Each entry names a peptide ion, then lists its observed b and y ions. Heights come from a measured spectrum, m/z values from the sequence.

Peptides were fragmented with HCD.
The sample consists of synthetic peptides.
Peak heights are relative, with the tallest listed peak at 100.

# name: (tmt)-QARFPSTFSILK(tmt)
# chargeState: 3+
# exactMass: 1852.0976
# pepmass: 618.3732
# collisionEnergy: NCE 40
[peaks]
(120.081, 62%) imm(F)
(293.187, 45%) b3^2
(358.229, 23%) b1
(366.721, 4%) b4^2
(376.276, 89%) y1
(415.248, 2%) b5^2
(429.266, 16%) b2
(458.764, 6%) b6^2
(489.360, 100%) y2
(509.288, 12%) b7^2
(582.822, 16%) b8^2
(585.367, 8%) b3
(602.444, 29%) y3
(626.338, 45%) b9^2
(682.880, 15%) b10^2
(689.476, 50%) y4
(712.927, 1%) y10^2
(732.435, 3%) b4
(739.422, 7%) b11^2
(748.445, 10%) y11^2
(836.544, 19%) y5
(916.520, 3%) b6
(937.592, 8%) y6
(1017.568, 4%) b7
(1024.624, 6%) y7
(1121.677, 14%) y8
(1164.636, 4%) b8
(1251.668, 14%) b9
(1268.745, 4%) y9
(1364.752, 5%) b10
(1477.836, 3%) b11

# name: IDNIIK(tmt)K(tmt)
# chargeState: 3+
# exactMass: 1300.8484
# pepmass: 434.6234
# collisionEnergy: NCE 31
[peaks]
(229.118, 16%) b2
(343.161, 19%) b3
(367.270, 44%) y2^2
(376.276, 16%) y1
(423.812, 100%) y3^2
(456.245, 2%) b4
(480.355, 26%) y4^2
(537.376, 79%) y5^2
(594.889, 87%) y6^2
(733.534, 2%) y2
(846.618, 1%) y3

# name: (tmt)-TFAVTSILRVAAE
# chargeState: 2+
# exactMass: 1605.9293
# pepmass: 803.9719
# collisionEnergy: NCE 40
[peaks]
(148.060, 19%) y1
(219.098, 17%) y2
(290.135, 3%) y3
(331.218, 89%) b1
(389.203, 3%) y4
(478.286, 65%) b2
(545.304, 14%) y5
(549.323, 100%) b3
(609.874, 34%) b9^2
(648.392, 63%) b4
(658.388, 12%) y6
(659.408, 11%) b10^2
(694.927, 15%) b11^2
(730.445, 10%) b12^2
(749.440, 37%) b5
(771.472, 10%) y7
(836.472, 60%) b6
(858.504, 18%) y8
(949.556, 19%) b7
(959.552, 35%) y9
(1058.620, 24%) y10
(1062.640, 12%) b8
(1129.658, 27%) y11
(1276.726, 27%) y12